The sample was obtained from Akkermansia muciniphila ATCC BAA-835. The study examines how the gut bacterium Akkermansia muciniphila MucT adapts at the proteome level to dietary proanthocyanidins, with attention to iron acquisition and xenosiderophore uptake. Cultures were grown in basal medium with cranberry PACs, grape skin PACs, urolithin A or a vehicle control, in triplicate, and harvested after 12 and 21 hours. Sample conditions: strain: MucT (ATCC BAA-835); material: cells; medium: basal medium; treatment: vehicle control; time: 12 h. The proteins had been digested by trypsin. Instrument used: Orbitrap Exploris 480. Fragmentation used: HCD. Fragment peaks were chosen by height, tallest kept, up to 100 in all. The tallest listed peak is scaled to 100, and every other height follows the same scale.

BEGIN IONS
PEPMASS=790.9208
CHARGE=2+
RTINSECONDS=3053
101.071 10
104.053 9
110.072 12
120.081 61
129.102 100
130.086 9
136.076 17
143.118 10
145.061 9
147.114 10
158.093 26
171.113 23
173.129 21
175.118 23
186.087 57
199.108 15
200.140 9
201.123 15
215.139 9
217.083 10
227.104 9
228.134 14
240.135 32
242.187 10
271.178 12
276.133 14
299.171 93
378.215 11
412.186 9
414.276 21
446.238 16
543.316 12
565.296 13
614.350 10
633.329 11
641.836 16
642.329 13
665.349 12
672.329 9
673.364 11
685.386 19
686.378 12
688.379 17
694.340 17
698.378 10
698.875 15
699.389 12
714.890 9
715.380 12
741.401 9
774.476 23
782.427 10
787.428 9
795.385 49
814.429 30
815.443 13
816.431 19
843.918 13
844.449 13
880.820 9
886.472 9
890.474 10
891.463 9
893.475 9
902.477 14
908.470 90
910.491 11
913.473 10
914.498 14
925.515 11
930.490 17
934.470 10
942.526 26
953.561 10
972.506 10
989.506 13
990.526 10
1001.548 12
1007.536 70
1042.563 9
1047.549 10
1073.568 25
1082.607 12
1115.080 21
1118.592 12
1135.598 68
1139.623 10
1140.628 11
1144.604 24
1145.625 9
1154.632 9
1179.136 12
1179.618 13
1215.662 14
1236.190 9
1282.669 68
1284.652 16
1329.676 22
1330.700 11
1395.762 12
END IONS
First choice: NALFQVITEMMKR [high, 99%]
Formula: C69H117N19O19S2
Protein: Chloride channel core (Amuc_0367, B2UN00)
Precursor neutral mass: 1579.827 Da
Order taken from the database: N1-A2, M10-K12
Matched peaks:
m/z 175.118: y1 +R
m/z 565.296: y4 +MMK
m/z 694.340: y5 +E
m/z 795.385: y6 +T
m/z 908.470: y7 +I
m/z 1007.536: y8 +V
m/z 1135.598: y9 +Q
m/z 1282.669: y10 +F
m/z 641.836: y10++
m/z 1395.762: y11 +L
m/z 698.378: y11++
m/z 186.087: b2 +NA
m/z 299.171: b3 +L
m/z 446.238: b4 +F
m/z 673.364: b6 +QV
m/z 633.329: y10-NH3++
m/z 158.093: a2
m/z 271.178: a3
m/z 200.140: int QV-CO
m/z 215.139: int IT
m/z 228.134: int QV
m/z 276.133: int FQ
m/z 101.071: imm. Q
m/z 104.053: imm. M
m/z 120.081: imm. F
m/z 698.875: y11++ iso1